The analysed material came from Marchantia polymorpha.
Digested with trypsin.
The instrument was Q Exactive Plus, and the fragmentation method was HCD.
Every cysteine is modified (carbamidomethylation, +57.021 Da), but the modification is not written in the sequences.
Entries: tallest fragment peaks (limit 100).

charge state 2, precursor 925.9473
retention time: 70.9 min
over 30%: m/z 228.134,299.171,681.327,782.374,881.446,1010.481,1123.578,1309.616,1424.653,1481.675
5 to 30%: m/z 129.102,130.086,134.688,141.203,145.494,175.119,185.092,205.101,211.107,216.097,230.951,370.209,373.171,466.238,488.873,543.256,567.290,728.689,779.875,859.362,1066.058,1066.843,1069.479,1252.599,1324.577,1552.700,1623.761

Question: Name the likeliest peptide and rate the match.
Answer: LNAAGN(deam)GELEVTGGTGSFR
Est. probability: 98%
Competing matches: none close

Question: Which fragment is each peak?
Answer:
| m/z | ion |
|---|---|
| 782.374 | y8 |
| 299.171 | b3 |
| 1481.675 | y15 |
| 1010.481 | y10 |
| 228.134 | b2 |
| 881.446 | y9 |
| 1123.578 | y11 |
| 681.327 | y7 |
| 1309.616 | y13 |
| 1424.653 | y14 |
| 216.097 | TGG internal |
| 1252.599 | y12 |
| 567.290 | y5 |
| 175.119 | y1 |
| 1552.700 | y16 |
| 466.238 | y4 |
| 1623.761 | y17 |
| 211.107 | b2-NH3 |
| 370.209 | b4 |

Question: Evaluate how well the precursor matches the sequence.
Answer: Calculated m/z: 925.9476; error: -0.3 ppm.

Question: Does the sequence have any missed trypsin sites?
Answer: It has none.